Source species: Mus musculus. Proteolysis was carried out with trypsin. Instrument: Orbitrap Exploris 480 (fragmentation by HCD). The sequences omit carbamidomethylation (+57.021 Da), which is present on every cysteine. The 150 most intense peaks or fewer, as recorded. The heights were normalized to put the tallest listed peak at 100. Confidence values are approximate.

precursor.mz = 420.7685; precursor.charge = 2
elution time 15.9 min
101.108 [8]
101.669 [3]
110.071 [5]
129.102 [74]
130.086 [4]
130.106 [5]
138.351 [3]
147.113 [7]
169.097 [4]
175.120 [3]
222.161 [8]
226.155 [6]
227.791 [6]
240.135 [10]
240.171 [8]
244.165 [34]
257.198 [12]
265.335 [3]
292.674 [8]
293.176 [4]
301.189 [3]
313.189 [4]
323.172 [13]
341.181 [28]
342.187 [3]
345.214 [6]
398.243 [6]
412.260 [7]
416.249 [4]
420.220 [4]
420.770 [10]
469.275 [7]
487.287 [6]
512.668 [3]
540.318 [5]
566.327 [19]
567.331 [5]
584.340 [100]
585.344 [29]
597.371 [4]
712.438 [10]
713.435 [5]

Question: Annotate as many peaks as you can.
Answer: y1 +K 147.113 | y2 +P 244.165 | y3 +T 345.214 | y4 +A 416.249 | y5 +A 487.287 | y6 +P 584.340 | y6++ 292.674 | y7 +K 712.438 | b2 +KK 257.198 | b6 597.371 | y1-H2O 129.102 | y1-NH3 130.086 | y2-H2O 226.155 | y4-H2O 398.243 | y5-H2O 469.275 | y6-H2O 566.327 | b2-NH3 240.171 | a1 101.108 | prec-NH3++ 412.260 | prec++ 420.770 | internal-PA 169.097 | internal-PAA 240.135 | internal-PAAT 341.181 | y1-H2O isotope 130.106 | y6++ isotope 293.176 | internal-PAAT isotope 342.187 | y6-H2O isotope 567.331 | y6 isotope 585.344

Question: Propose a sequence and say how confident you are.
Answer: KKPAATPK
Probability: 99%
Next best: none

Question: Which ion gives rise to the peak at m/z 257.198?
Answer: mz=257.198; ion=b2; description=the first 2 residues (KK), charge 1+